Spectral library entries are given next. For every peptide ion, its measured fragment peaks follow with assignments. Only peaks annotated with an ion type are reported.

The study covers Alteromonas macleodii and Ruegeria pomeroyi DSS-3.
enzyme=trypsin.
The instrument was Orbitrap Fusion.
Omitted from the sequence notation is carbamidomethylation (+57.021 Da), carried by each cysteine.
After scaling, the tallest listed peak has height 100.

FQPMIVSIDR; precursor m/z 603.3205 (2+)
158.09 2% (y1-17)
175.12 22% (y1)
201.11 17% (int. PM-28)
201.12 2% (int. SI)
217.14 2% (int. MI-28)
229.10 25% (int. PM)
245.13 1% (int. MI)
248.14 3% (a2)
259.11 14% (b2-17)
273.12 3% (y2-17)
276.13 22% (b2)
290.15 2% (y2)
342.18 12% (int. PMI)
386.20 2% (y3-17)
403.23 3% (y3)
441.25 3% (int. PMIV)
465.76 8% (y8(2+))
473.24 2% (y4-17)
490.26 13% (y4)
520.78 2% (y9-18(2+))
589.33 21% (y5)
702.41 26% (y6)
833.45 14% (y7)
912.50 3% (y8-18)
913.49 3% (y8-17)
930.51 100% (y8)
1041.54 3% (y9-17)
Certainty: confident

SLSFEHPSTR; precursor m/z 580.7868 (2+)
158.09 7% (y1-17)
173.13 100% (a2)
175.12 33% (y1)
201.12 37% (b2)
207.11 18% (int. SF-28)
235.11 8% (int. SF)
267.11 7% (int. EH)
270.14 14% (b3-18)
288.16 14% (b3)
299.16 14% (y5(2+))
437.21 7% (y7(2+))
443.22 16% (y4-17)
460.25 97% (y4)
480.73 27% (y8(2+))
501.21 7% (int. SFEH)
597.31 52% (y5)
726.35 26% (y6)
943.42 6% (y8-17)
960.45 63% (y8)
Certainty: confident